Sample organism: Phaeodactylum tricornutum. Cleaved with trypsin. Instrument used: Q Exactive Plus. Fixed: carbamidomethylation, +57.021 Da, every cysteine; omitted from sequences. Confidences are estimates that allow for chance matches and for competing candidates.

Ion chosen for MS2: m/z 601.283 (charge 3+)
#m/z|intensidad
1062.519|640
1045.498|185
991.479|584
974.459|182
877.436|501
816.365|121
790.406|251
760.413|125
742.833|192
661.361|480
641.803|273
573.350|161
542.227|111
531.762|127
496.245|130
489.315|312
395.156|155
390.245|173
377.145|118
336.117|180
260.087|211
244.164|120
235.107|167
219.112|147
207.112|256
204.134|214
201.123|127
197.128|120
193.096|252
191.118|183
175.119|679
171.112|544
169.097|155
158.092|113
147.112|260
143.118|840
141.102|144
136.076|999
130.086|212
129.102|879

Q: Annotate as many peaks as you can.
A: 175.119 [y1]; 390.245 [y3]; 489.315 [y4]; 661.361 [y6]; 790.406 [y7]; 877.436 [y8]; 991.479 [y9]; 496.245 [y9(2+)]; 1062.519 [y10]; 531.762 [y10(2+)]; 641.803 [y12(2+)]; 742.833 [y14(2+)]; 816.365 [y15(2+)]; 171.112 [b2]; 158.092 [y1-NH3]; 974.459 [y9-NH3]; 1045.498 [y10-NH3]; 143.118 [a2]; 191.118 [internal-AF-CO]; 207.112 [internal-FS-CO]; 219.112 [internal-AF]; 235.107 [internal-FS]; 260.087 [internal-SN(deam)G]; 336.117 [internal-N(deam)GY]; 136.076 [Imm-Y]

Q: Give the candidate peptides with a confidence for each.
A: VAFSN(deam)GYANSEGDVSKR
Estimated confidence: 98%
Alternative assignments: none

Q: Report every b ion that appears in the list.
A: b2.

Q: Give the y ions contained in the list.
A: y1, y3, y4, y6, y7, y8, y9, y10, y12, y14 and y15.

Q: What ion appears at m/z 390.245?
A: m/z 390.245 represents y3, namely the last 3 residues (SKR), charge 1+.